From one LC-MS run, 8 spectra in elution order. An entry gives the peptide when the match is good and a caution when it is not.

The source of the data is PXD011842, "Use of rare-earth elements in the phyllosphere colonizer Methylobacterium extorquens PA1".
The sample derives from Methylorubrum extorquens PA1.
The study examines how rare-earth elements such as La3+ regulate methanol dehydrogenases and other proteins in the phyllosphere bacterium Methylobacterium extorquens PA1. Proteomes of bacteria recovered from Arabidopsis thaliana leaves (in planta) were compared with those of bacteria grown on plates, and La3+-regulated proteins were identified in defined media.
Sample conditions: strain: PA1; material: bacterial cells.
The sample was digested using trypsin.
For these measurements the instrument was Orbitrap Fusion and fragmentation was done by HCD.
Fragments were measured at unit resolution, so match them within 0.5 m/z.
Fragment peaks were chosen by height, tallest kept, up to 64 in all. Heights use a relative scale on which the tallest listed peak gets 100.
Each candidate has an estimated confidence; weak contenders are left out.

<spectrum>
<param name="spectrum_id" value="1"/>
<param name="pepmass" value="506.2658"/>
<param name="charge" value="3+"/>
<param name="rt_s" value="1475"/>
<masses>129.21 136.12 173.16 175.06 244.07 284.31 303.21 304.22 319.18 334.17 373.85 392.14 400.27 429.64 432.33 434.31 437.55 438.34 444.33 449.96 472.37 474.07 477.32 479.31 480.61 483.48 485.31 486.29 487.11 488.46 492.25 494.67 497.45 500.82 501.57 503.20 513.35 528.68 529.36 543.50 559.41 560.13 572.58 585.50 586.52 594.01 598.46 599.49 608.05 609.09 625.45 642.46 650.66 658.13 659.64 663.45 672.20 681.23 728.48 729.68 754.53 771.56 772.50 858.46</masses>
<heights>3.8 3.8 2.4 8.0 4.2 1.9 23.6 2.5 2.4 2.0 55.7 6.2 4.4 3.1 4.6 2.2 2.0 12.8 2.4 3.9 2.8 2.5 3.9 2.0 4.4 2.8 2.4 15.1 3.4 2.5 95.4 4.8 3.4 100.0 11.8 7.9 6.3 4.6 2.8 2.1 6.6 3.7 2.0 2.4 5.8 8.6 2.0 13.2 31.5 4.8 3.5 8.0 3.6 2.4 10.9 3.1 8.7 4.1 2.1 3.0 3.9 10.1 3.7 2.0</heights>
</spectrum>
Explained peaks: 175.06 -> y1, 303.21 -> y2, 373.85 -> y6++, 400.27 -> b3, 432.33 -> y3, 438.34 -> y7++, 486.29 -> y4-NH3, 487.11 -> y4-NH3 isotope, 513.35 -> b4, 543.50 -> b9++, 559.41 -> y9++, 608.05 -> b10++, 642.46 -> b5, 659.64 -> y11++ or y5, 672.20 -> b11++, 771.56 -> b6, 772.50 -> b6 isotope, 858.46 -> b7
Potential peptides: {"(carb)-RTVLEESRAEQR": "uncertain"}
Measured neutral mass: 1515.776 Da

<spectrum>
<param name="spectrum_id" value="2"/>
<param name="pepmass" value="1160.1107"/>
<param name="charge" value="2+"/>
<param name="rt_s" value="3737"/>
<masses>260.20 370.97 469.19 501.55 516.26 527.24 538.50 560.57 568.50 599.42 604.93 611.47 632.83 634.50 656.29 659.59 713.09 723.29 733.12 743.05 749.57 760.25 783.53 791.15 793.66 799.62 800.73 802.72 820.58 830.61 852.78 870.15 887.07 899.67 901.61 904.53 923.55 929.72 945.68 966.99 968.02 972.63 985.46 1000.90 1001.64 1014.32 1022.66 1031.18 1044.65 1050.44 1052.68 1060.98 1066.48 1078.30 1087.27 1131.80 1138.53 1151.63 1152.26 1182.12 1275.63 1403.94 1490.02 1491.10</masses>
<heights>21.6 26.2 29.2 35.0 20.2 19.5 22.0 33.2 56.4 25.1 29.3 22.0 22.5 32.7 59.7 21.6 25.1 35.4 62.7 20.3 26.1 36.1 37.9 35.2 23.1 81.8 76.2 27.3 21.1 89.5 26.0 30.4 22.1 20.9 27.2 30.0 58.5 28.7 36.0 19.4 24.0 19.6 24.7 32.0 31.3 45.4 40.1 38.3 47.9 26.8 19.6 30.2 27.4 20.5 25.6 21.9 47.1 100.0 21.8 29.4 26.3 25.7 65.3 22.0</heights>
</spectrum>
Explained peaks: 260.20 -> y2, 501.55 -> y5, 802.72 -> a7, 830.61 -> b7, 899.67 -> b8-H2O or y9-NH3, 945.68 -> b18++, 1001.64 -> y19++, 1044.65 -> y10, 1066.48 -> y20++, 1087.27 -> b21++, 1275.63 -> b12, 1403.94 -> b13, 1490.02 -> y15, 1491.10 -> y15 isotope
Potential peptides: {"TSEQLRN(deam)SASTVQSTLNAAVLK": "probable", "TSEQ(deam)LRNSASTVQSTLNAAVLK": "outside chance"}
Positional isomers that this scan does not fully resolve.
Theoretical neutral mass: 2318.2078 Da
Error: -0.4 ppm
Cleavages seen: 9 of 21
Protein match: Phasin (KEC54_12575, A0AAX3WLM2)
Location: 37-58
Measured neutral mass: 2318.207 Da

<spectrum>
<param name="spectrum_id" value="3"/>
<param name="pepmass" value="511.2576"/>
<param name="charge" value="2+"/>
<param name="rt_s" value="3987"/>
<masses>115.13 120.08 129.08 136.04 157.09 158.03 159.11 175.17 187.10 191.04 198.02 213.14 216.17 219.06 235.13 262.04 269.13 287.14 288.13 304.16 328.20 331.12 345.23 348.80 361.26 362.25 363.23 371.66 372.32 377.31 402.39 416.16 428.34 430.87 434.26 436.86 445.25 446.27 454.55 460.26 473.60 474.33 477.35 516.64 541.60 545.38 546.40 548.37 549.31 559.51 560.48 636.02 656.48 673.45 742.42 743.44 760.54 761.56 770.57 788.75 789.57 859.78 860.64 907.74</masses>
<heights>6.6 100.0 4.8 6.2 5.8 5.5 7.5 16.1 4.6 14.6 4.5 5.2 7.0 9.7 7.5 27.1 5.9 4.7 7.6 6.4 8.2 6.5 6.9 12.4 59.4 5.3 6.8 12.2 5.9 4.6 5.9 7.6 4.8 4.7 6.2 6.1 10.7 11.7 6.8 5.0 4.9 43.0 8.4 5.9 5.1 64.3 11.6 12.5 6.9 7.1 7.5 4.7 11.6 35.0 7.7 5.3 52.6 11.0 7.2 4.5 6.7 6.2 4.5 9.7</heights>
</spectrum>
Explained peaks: 115.13 -> b1, 120.08 -> imm(F), 157.09 -> y1-H2O, 175.17 -> y1, 262.04 -> b2, 287.14 -> y2-NH3, 304.16 -> y2, 331.12 -> b3-H2O, 361.26 -> y3, 362.25 -> y3 isotope, 445.25 -> y8-H2O++, 460.26 -> b4-NH3, 474.33 -> y4, 477.35 -> b4, 545.38 -> y5, 546.40 -> y5 isotope, 548.37 -> b5, 656.48 -> y6-NH3, 673.45 -> y6, 742.42 -> y7-H2O, 760.54 -> y7, 761.56 -> y7 isotope, 907.74 -> y8
Potential peptides: {"(carb)-AFSQALGER": "probable"}
Theoretical neutral mass: 1020.4989 Da
Error: +1.7 ppm
Cleavages seen: 8 of 8
Protein match: Chaperone protein HtpG (htpG, A9W1H7)
Location: 104-112
Measured neutral mass: 1020.501 Da

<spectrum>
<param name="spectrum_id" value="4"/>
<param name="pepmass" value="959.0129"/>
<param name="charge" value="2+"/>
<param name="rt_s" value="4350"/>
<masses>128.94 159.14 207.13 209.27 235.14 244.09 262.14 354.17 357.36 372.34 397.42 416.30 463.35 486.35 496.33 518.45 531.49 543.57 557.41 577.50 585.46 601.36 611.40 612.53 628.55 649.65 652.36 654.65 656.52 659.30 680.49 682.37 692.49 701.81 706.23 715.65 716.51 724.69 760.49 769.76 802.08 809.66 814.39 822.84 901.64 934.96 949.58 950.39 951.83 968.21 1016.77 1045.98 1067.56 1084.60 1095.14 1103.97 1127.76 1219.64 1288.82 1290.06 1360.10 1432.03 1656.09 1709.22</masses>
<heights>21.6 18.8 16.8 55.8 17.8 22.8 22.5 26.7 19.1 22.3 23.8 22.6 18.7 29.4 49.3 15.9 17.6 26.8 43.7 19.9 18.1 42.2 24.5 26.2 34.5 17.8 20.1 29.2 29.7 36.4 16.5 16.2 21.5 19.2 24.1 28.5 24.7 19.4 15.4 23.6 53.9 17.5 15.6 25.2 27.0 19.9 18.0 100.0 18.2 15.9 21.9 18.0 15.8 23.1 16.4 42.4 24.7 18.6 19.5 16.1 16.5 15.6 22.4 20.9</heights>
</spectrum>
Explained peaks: 209.27 -> b2, 354.17 -> b3-H2O, 357.36 -> y3-H2O, 372.34 -> b3, 486.35 -> b4, 557.41 -> b5, 601.36 -> y5 or y11++, 611.40 -> b6-NH3, 628.55 -> b6, 680.49 -> y13++, 715.65 -> b7, 814.39 -> b8, 949.58 -> parent-H2O++, 1045.98 -> y9, 1067.56 -> b11-H2O, 1288.82 -> y12, 1360.10 -> y13
Potential peptides: {"HAYNAASVGTLTEILVEK via the M+1 peak": "secure"}
Theoretical neutral mass: 1915.0051 Da
Cleavages seen: 8 of 17
Protein match: tRNA-2-methylthio-N(6)-dimethylallyladenosine synthase (miaB, A9VYZ9)
Location: 374-391
Measured neutral mass: 1916.011 Da (M+1 peak)

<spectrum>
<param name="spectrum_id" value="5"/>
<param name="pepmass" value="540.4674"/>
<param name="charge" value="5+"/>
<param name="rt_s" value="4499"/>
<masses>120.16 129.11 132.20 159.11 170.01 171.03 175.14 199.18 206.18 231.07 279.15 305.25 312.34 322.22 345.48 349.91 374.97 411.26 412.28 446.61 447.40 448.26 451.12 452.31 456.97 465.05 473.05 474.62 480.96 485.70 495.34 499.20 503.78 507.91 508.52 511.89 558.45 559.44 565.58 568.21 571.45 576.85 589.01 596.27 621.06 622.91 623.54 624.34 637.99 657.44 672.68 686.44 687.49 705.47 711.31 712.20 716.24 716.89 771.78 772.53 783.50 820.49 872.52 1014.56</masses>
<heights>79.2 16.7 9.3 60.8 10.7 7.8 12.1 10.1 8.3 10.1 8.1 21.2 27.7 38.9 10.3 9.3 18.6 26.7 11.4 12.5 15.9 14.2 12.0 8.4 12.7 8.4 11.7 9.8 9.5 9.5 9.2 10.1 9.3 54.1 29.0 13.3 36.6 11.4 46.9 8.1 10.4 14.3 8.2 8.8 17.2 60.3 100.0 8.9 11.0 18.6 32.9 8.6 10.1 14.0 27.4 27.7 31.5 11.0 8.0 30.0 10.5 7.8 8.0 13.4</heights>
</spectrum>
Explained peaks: 120.16 -> imm(F), 159.11 -> imm(W), 175.14 -> y1, 206.18 -> y3++, 312.34 -> y2, 322.22 -> a2, 411.26 -> y3, 507.91 -> y9++, 511.89 -> b9++, 558.45 -> y4, 559.44 -> y4 isotope, 565.58 -> y10++, 622.91 -> y11++, 657.44 -> y5, 672.68 -> y12++, 716.24 -> y13++, 772.53 -> y6, 1014.56 -> y9
Potential peptides: {"WYDPAKGFGFVSVN(deam)DGGKDVFVHR": "probable"}
Theoretical neutral mass: 2697.2976 Da
Error: +1.1 ppm
Cleavages seen: 12 of 23
Measured neutral mass: 2697.301 Da

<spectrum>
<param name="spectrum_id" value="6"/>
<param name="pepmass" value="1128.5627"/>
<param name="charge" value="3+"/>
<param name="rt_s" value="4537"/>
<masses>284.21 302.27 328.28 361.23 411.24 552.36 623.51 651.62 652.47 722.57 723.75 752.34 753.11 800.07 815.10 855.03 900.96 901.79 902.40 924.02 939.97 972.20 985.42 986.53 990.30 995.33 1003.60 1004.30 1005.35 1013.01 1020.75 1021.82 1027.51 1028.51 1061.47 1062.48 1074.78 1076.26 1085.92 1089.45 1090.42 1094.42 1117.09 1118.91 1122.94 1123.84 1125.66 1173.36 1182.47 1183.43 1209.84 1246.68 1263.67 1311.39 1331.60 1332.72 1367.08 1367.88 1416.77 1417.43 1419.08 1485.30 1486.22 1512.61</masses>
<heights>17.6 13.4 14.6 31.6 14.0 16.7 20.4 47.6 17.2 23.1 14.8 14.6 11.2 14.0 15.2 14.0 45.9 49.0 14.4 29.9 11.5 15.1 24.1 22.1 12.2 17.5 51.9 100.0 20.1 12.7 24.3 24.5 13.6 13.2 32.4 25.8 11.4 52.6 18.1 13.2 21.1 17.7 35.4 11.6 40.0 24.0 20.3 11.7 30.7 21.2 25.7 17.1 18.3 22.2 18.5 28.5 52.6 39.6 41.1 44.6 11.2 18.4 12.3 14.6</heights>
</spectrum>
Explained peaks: 302.27 -> b3, 361.23 -> y3, 552.36 -> b5, 651.62 -> b6, 652.47 -> b6 isotope, 722.57 -> b7, 752.34 -> b14++, 800.07 -> b16-H2O++, 1003.60 -> y10-NH3, 1020.75 -> y10, 1061.47 -> b20++, 1122.94 -> parent-H2O+++, 1125.66 -> y22++, 1246.68 -> y24++ or y13-NH3, 1263.67 -> y13, 1331.60 -> y26++, 1367.08 -> y27++, 1416.77 -> y28++, 1485.30 -> y29++, 1512.61 -> b30++
Potential peptides: {"STLLHVAGLLERPDGGEVYIGGQ(deam)PTAGMSDGER": "uncertain"}
Measured neutral mass: 3382.666 Da

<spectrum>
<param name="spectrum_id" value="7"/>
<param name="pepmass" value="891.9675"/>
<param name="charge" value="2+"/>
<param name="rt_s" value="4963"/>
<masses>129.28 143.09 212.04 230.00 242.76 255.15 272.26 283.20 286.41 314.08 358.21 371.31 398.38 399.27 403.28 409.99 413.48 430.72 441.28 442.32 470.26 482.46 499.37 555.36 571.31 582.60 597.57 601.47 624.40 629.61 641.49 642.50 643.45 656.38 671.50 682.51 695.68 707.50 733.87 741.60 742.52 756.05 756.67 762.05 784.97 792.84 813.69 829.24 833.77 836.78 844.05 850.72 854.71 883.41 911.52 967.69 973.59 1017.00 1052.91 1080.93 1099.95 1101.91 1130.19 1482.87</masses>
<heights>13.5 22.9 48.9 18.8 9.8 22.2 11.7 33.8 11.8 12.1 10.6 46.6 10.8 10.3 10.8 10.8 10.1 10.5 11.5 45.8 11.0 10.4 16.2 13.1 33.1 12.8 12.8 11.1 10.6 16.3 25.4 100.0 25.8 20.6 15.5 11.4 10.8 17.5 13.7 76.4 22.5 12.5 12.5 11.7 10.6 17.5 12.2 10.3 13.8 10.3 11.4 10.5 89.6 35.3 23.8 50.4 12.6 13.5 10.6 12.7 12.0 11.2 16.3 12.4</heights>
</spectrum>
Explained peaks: 143.09 -> b2, 212.04 -> b3-H2O, 230.00 -> b3, 283.20 -> b4-H2O, 371.31 -> y3, 398.38 -> b5-H2O, 442.32 -> y4, 571.31 -> y5, 624.40 -> y6-H2O, 642.50 -> y6, 643.45 -> y6 isotope, 741.60 -> y7, 742.52 -> y7 isotope, 854.71 -> y8, 883.41 -> parent-H2O++, 911.52 -> b10-H2O, 967.69 -> y9, 1080.93 -> y10, 1482.87 -> y14
Potential peptides: {"AASAN(deam)GDDLLLVAEAPVR": "secure"}
Theoretical neutral mass: 1781.9159 Da
Error: +2.5 ppm
Cleavages seen: 11 of 17
Measured neutral mass: 1781.920 Da

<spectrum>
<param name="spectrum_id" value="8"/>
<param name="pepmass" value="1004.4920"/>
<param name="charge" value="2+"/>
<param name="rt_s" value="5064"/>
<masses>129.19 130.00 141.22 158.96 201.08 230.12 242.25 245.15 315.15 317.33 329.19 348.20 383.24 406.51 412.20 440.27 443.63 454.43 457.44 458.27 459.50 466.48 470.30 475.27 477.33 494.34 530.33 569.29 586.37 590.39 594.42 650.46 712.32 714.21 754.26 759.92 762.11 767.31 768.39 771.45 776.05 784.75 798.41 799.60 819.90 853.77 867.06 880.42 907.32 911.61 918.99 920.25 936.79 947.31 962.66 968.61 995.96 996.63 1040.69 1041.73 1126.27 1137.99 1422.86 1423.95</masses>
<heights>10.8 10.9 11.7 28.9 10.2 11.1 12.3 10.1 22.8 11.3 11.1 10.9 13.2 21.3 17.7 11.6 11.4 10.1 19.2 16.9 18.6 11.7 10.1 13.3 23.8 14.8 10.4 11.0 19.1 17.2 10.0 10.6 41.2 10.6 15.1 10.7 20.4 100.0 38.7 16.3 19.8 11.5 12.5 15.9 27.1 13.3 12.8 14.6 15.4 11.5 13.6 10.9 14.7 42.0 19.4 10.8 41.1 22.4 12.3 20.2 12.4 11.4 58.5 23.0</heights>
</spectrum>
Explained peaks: 230.12 -> b3, 440.27 -> b5-H2O, 458.27 -> b5, 477.33 -> y5, 569.29 -> b6-NH3, 586.37 -> b6, 590.39 -> y6, 712.32 -> y14++ or a8, 776.05 -> y15++, 798.41 -> y8, 911.61 -> y9, 947.31 -> y19++, 968.61 -> b10, 995.96 -> parent-H2O++, 1040.69 -> y10, 1422.86 -> y14, 1423.95 -> y14 isotope
Potential peptides: {"N(deam)GGLDQPGLDEIAHLASSGR": "secure"}
Theoretical neutral mass: 2006.9657 Da
Error: +1.8 ppm
Cleavages seen: 9 of 19
Measured neutral mass: 2006.969 Da